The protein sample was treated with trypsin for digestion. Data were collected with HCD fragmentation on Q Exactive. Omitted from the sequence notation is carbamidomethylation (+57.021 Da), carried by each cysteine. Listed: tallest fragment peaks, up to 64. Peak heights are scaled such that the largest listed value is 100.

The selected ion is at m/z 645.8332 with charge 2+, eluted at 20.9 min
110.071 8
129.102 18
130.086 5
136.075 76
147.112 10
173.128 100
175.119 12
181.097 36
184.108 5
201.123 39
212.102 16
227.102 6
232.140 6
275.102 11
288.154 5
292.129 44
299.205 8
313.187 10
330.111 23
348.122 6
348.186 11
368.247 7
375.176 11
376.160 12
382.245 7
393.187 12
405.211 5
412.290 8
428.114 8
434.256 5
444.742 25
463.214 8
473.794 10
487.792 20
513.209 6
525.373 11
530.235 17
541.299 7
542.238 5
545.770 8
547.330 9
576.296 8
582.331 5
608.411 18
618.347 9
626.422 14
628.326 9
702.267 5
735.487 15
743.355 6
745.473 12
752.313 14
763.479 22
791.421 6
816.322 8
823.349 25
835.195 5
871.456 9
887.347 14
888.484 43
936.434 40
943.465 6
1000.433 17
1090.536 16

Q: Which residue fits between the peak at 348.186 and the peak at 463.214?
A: It works out to 115.028, which fits aspartate (D) (residue mass 115.027).

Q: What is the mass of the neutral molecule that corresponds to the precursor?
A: First m/z − 1.00728, then × 2: 1289.652 Da.

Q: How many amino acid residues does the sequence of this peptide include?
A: 12 amino acid residues.

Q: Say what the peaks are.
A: 147.112 y1 | 348.186 y3 | 463.214 y4 | 576.296 y5 | 791.421 y7 | 888.484 y8 | 444.742 y8(2+) | 1090.536 y10 | 545.770 y10(2+) | 201.123 b2 | 288.154 b3 | 943.465 b9 | 129.102 y1-H2O | 130.086 y1-NH3 | 871.456 y8-NH3 | 173.128 a2 | 313.187 internal PSK | 541.299 internal PSKLD | 628.326 internal PSKLDS

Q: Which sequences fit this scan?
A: SLSDPSKLDSNK
Reliability: 0.99
Also possible: -